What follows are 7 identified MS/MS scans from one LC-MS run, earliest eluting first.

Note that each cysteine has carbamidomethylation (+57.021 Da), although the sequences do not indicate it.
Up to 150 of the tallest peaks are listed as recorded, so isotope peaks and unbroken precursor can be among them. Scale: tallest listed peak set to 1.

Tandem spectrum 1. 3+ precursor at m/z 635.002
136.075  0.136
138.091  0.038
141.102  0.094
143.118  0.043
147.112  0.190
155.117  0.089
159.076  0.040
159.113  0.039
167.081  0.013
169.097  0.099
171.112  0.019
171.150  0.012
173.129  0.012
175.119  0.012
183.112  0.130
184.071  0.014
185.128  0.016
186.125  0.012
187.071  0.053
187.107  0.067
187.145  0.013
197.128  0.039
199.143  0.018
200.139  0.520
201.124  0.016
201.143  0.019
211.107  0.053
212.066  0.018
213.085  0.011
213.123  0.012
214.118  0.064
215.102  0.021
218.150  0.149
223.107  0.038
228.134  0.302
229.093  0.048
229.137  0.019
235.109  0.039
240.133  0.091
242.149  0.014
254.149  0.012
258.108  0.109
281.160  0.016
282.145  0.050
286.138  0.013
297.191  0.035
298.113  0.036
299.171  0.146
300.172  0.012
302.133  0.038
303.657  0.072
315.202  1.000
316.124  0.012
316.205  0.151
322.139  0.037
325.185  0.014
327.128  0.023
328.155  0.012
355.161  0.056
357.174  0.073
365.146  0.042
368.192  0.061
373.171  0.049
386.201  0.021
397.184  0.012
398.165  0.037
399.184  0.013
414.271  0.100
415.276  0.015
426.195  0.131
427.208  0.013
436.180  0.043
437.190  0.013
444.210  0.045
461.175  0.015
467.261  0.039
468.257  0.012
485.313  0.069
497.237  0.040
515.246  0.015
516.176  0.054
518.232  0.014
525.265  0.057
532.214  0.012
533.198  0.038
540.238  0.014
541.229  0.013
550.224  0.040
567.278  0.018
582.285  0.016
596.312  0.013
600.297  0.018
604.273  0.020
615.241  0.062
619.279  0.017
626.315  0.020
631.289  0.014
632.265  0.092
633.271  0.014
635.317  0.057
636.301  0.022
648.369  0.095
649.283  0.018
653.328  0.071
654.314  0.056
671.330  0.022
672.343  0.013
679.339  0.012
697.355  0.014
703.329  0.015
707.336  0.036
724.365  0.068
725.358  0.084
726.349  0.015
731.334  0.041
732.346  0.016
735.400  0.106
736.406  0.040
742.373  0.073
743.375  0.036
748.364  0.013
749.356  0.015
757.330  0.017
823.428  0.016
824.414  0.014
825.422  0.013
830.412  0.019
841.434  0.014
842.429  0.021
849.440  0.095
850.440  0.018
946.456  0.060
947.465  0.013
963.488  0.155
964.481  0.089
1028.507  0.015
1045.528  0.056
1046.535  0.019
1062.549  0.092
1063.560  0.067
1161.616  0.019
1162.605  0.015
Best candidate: NLASVDAAVVNNSYAVPAK [0.99]
Peaks accounted for: 315.202 -> y3 | 200.139 -> a2 | 228.134 -> b2 | 147.112 -> y1 | 963.488 -> y9 | 316.205 -> y3 13C | 218.150 -> y2 | 299.171 -> b3 | 136.075 -> imm(Y) | 258.108 -> internal DAA | 735.400 -> y7 | 414.271 -> y4 | 169.097 -> internal PA | 648.369 -> y6 | 849.440 -> y8 | 141.102 -> internal PA-CO | 1062.549 -> y10 | 357.174 -> internal VDAA | 742.373 -> b8 | 653.328 -> b7-H2O | 485.313 -> y5 | 724.365 -> b8-H2O | 1063.560 -> y10 13C | 187.107 -> internal SV | 214.118 -> internal VN | 368.192 -> b4-H2O | 946.456 -> y9-NH3 | 654.314 -> b7-NH3 | 1045.528 -> y10-NH3 | 187.071 -> internal DA | 211.107 -> b2-NH3 | 282.145 -> b3-NH3 | 373.171 -> internal ASVD | 229.093 -> internal NN | 143.118 -> internal AV-CO | 436.180 -> internal NSYA | 365.146 -> internal NSY | 159.076 -> internal AS | 736.406 -> y7 13C | 467.261 -> b5-H2O | 197.128 -> internal VP | 235.109 -> internal YA | 159.113 -> internal SV-CO | 302.133 -> internal SVD | 322.139 -> internal SYA | 298.113 -> internal NNS-H2O | 743.375 -> b8 13C | 297.191 -> y3-H2O | 671.330 -> b7 | 386.201 -> b4 | 215.102 -> internal VD | 1161.616 -> y11 | 201.143 -> a2 13C | 1046.535 -> y10-NH3 13C | 229.137 -> b2 13C | 171.112 -> internal AV | 850.440 -> y8 13C | 600.297 -> b6 | 199.143 -> internal VV | 185.128 -> internal LA | 823.428 -> b9-H2O | 201.124 -> y2-NH3 | 582.285 -> b6-H2O | 281.160 -> b3-H2O | 415.276 -> y4 13C | 824.414 -> b9-NH3 | 841.434 -> b9 | 242.149 -> internal AAV | 825.422 -> b9-NH3 13C | 947.465 -> y9-NH3 13C | 286.138 -> internal VDA | 171.150 -> internal VV-CO | 300.172 -> b3 13C | 316.124 -> internal NNS | 186.125 -> internal VN-CO

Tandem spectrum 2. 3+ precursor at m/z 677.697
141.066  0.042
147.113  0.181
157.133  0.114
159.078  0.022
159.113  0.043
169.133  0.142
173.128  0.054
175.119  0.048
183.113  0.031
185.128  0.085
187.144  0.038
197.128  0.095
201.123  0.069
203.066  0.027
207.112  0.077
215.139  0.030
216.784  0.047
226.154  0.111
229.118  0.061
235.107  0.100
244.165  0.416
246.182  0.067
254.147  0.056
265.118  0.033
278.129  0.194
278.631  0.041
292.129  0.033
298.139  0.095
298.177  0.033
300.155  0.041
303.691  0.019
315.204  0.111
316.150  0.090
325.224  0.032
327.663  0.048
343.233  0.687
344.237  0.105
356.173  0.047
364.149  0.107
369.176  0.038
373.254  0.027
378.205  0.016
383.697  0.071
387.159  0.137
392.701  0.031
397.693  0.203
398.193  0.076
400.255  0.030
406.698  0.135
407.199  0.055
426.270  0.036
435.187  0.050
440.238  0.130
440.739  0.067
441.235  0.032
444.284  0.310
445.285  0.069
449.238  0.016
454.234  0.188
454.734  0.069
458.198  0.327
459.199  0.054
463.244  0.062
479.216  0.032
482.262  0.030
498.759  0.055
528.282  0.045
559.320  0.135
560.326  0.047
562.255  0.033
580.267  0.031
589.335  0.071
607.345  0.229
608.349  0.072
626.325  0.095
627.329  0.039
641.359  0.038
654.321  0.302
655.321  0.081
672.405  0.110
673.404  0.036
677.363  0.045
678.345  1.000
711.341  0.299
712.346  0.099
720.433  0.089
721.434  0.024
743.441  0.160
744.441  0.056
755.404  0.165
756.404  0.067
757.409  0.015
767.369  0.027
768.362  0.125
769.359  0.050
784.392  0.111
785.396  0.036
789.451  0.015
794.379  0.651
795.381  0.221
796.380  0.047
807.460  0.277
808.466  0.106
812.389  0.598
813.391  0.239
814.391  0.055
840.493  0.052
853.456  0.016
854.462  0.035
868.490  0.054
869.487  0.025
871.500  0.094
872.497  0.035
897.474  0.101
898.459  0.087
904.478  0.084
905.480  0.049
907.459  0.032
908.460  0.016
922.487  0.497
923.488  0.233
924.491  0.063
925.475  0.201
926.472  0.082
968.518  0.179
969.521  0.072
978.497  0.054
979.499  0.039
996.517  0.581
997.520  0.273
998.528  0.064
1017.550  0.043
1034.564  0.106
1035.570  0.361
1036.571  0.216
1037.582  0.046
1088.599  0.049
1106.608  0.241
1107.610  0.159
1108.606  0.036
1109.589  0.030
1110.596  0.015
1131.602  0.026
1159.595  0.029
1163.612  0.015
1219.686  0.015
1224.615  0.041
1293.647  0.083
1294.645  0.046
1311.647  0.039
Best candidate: RDDAPVGTLAIDSIYTPVK [0.99]
Peaks accounted for: 343.233 -> y3 | 794.379 -> b8-H2O | 812.389 -> b8 | 996.517 -> b10 | 922.487 -> y8 | 1035.570 -> y9 | 458.198 -> b4 | 444.284 -> y4 | 654.321 -> b6 | 711.341 -> b7 | 807.460 -> y7 | 997.520 -> b10 13C | 1106.608 -> y10 | 813.391 -> b8 13C | 923.488 -> y8 13C | 607.345 -> y5 | 795.381 -> b8-H2O 13C | 1036.571 -> y9 13C | 397.693 -> b8-H2O^2+ | 925.475 -> b9 | 278.129 -> b5^2+ | 454.234 -> b9-H2O^2+ | 147.113 -> y1 | 968.518 -> a10 | 1107.610 -> y10 13C | 169.133 -> internal PV-CO | 387.159 -> b3 | 406.698 -> b8^2+ | 157.133 -> internal LA-CO | 784.392 -> a8 | 808.466 -> y7 13C | 344.237 -> y3 13C | 897.474 -> a9 | 712.346 -> b7 13C | 197.128 -> internal PV | 298.139 -> internal IDS-H2O | 626.325 -> a6 | 316.150 -> internal IDS | 720.433 -> y6 | 185.128 -> internal LA | 904.478 -> y8-H2O | 1293.647 -> b13-H2O | 926.472 -> b9 13C | 655.321 -> b6 13C | 398.193 -> b8-H2O^2+ 13C | 608.349 -> y5 13C | 969.521 -> a10 13C | 589.335 -> y5-H2O | 454.734 -> b9-H2O^2+ 13C | 201.123 -> internal SI | 445.285 -> y4 13C | 246.182 -> y2 | 998.528 -> b10 13C2 | 924.491 -> y8 13C2 | 463.244 -> b9^2+ | 229.118 -> internal ID | 254.147 -> internal PVG | 814.391 -> b8 13C2 | 407.199 -> b8^2+ 13C | 498.759 -> b10^2+ | 173.128 -> internal SI-CO | 978.497 -> b10-H2O | 459.199 -> b4 13C | 905.480 -> y8-H2O 13C | 1088.599 -> y10-H2O | 327.663 -> b6^2+ | 796.380 -> b8-H2O 13C2 | 356.173 -> b7^2+ | 1294.645 -> b13-H2O 13C | 1037.582 -> y9 13C2 | 1017.550 -> y9-H2O | 141.066 -> internal GT-H2O | 300.155 -> internal AID | 1224.615 -> b12 | 278.631 -> b5^2+ 13C | 627.329 -> a6 13C | 979.499 -> b10-H2O 13C | 1311.647 -> b13 | 187.144 -> internal TL-CO | 426.270 -> y4-H2O | 785.396 -> a8 13C | 1108.606 -> y10 13C2 | 265.118 -> internal YT | 298.177 -> internal TPV | 479.216 -> internal DSIY | 325.224 -> y3-H2O | 907.459 -> b9-H2O | 183.113 -> internal SI-H2O | 1109.589 -> b11 | 215.139 -> internal TL | 203.066 -> internal DS | 721.434 -> y6 13C | 159.078 -> internal GT | 908.460 -> b9-H2O 13C | 1219.686 -> y11 | 1110.596 -> b11 13C | 789.451 -> y7-H2O

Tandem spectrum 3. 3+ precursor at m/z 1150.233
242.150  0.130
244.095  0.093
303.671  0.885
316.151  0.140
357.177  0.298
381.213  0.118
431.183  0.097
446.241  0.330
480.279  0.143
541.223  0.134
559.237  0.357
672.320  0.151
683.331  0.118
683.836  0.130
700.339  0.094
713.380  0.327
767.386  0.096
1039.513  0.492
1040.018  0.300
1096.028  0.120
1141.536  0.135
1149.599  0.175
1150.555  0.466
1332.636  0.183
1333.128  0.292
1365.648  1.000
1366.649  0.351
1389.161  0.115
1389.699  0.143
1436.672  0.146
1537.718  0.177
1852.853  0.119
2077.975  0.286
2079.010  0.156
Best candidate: SDIQDLLDSGVDIPKTDVTAPEEDKTADVSFK [0.90]
Peaks accounted for: 1365.648 -> y12 | 1039.513 -> y19^2+ | 559.237 -> b5 | 1366.649 -> y12 13C | 1040.018 -> y19^2+ 13C | 357.177 -> internal DIQ | 1333.128 -> y25^2+ 13C | 1332.636 -> y25^2+ | 1537.718 -> y14 | 672.320 -> b6 | 1436.672 -> y13 | 480.279 -> y4 | 316.151 -> b3 | 541.223 -> b5-H2O | 242.150 -> internal IQ | 683.836 -> y12^2+ 13C | 1852.853 -> y17 | 683.331 -> y12^2+ | 381.213 -> y3 | 1389.161 -> y26^2+ | 767.386 -> y7

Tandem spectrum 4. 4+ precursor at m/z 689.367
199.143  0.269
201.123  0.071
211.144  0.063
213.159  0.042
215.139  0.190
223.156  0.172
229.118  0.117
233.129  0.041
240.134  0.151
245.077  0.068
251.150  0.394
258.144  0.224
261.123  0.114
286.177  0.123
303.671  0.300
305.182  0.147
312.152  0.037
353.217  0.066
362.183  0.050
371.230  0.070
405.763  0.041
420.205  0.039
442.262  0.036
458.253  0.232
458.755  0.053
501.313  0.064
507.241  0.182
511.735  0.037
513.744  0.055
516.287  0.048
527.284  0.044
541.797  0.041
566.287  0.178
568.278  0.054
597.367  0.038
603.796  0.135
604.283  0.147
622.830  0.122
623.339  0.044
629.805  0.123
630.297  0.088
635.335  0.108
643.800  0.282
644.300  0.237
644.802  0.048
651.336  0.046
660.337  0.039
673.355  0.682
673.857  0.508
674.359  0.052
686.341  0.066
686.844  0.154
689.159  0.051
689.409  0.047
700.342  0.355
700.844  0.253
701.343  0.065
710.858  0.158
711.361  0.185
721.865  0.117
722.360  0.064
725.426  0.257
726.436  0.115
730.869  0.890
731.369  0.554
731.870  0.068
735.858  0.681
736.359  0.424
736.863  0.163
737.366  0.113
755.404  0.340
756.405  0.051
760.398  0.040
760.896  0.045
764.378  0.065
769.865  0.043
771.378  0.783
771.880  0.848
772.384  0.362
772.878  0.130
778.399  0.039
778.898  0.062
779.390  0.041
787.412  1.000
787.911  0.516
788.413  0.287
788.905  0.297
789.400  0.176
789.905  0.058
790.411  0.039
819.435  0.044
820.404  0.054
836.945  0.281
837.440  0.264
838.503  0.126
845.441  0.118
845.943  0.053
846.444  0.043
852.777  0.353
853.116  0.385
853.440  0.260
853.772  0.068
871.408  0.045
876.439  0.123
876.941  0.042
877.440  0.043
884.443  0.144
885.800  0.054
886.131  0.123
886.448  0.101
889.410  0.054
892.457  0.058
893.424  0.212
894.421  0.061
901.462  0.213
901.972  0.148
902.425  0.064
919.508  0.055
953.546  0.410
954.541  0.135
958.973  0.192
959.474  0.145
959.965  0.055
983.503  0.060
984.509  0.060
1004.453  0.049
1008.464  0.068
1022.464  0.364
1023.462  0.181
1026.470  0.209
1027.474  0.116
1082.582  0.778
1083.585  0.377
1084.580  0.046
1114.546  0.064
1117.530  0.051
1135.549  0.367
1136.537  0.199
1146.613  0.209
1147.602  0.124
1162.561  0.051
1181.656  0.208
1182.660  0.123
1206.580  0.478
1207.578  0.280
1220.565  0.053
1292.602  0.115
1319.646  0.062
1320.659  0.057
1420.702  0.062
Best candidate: VVLREQLDEVLDTLTDREENVLR [0.90]
Peaks accounted for: 787.412 -> y13^2+ | 730.869 -> y12^2+ | 1082.582 -> b9 | 673.355 -> y11^2+ | 731.369 -> y12^2+ 13C | 787.911 -> y13^2+ 13C | 673.857 -> y11^2+ 13C | 953.546 -> b8 | 853.116 -> y21^3+ 13C | 1083.585 -> b9 13C | 1135.549 -> y19-NH3^2+ | 852.777 -> y21^3+ | 788.413 -> y13^2+ 13C2 | 836.945 -> y14^2+ | 199.143 -> b2 | 837.440 -> y14^2+ 13C | 725.426 -> b6 | 458.253 -> y7^2+ | 901.462 -> y15^2+ | 1181.656 -> b10 | 958.973 -> y16^2+ | 566.287 -> y9^2+ | 959.474 -> y16^2+ 13C | 954.541 -> b8 13C | 838.503 -> b7 | 886.131 -> y22^3+ 13C | 1182.660 -> b10 13C | 622.830 -> y10^2+ | 721.865 -> y12-H2O^2+ | 726.436 -> b6 13C | 731.870 -> y12^2+ 13C2 | 1114.546 -> y9-NH3 | 501.313 -> y4 | 722.360 -> y12-H2O^2+ 13C | 778.898 -> y13-NH3^2+ | 892.457 -> y15-H2O^2+ | 885.800 -> y22^3+ | 458.755 -> y7^2+ 13C | 674.359 -> y11^2+ 13C2 | 1084.580 -> b9 13C2 | 541.797 -> b9^2+ | 778.399 -> y13-H2O^2+ | 597.367 -> b5

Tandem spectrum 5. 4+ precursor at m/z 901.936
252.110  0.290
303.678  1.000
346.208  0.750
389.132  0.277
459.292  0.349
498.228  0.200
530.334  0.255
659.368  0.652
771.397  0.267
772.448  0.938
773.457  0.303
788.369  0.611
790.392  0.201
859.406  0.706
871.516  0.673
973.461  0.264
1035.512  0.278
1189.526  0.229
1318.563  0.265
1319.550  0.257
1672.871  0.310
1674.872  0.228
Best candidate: NHIEFFANTDEISDDAITLDTEELVLEAIAQK [0.90]
Peaks accounted for: 772.448 -> y7 | 346.208 -> y3 | 859.406 -> b7 | 871.516 -> y8 | 659.368 -> y6 | 788.369 -> b6 | 459.292 -> y4 | 1672.871 -> y15 | 773.457 -> y7 13C | 252.110 -> b2 | 1035.512 -> y19-NH3^2+ | 389.132 -> internal SDDA | 1318.563 -> b11 | 973.461 -> b8 | 530.334 -> y5 | 1189.526 -> b10

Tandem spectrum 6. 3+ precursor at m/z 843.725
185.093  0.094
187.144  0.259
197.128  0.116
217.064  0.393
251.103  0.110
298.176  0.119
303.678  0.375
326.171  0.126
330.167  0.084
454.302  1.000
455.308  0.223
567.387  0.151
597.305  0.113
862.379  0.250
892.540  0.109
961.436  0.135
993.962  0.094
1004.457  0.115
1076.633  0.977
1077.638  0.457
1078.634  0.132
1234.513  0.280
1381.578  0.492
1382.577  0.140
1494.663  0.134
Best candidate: LTTLDYAEQIFDDFMELHGDR [0.90]
Peaks accounted for: 1381.578 -> y11 | 1234.513 -> y10 | 187.144 -> a2 | 1382.577 -> y11 13C | 1494.663 -> y12 | 298.176 -> b3-H2O | 197.128 -> b2-H2O | 1004.457 -> y8 | 597.305 -> y5

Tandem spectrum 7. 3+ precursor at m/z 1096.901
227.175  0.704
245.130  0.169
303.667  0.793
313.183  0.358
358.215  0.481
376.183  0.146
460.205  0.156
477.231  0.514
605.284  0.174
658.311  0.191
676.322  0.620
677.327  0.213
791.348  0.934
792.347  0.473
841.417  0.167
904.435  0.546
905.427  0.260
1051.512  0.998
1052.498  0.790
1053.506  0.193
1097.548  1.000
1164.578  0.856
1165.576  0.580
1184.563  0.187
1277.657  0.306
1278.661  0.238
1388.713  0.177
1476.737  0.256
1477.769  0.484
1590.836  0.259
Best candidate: IIMLTGPVEDNMANSIIAQLLFLDAQDNTK [0.90]
Peaks accounted for: 1051.512 -> y9 | 791.348 -> y7 | 1164.578 -> y10 | 227.175 -> b2 | 676.322 -> y6 | 1165.576 -> y10 13C | 904.435 -> y8 | 477.231 -> y4 | 358.215 -> b3 | 792.347 -> y7 13C | 313.183 -> internal IAQ | 1277.657 -> y11 | 1476.737 -> y13 | 1278.661 -> y11 13C | 677.327 -> y6 13C | 658.311 -> y6-H2O | 1388.713 -> y12-NH3 | 605.284 -> y5 | 245.130 -> internal IM | 460.205 -> y4-NH3 | 376.183 -> internal FLD

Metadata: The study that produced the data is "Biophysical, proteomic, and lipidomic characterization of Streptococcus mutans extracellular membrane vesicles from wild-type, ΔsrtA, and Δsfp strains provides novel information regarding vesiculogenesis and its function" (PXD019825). Derived from Streptococcus mutans serotype C. Streptococcus mutans wild type and deletion mutants of sortase A and the 4'-phosphopantetheinyl transferase Sfp were compared. These runs are the proteomes of cytoplasmic membrane preparations from each strain. The design tests how the gene deletions change the membrane proteome. Sample conditions: material: cytoplasmic membrane; medium: Terleckyj defined medium; genotype: wild type. Cleaved with trypsin. Acquisition was done on Q Exactive HF.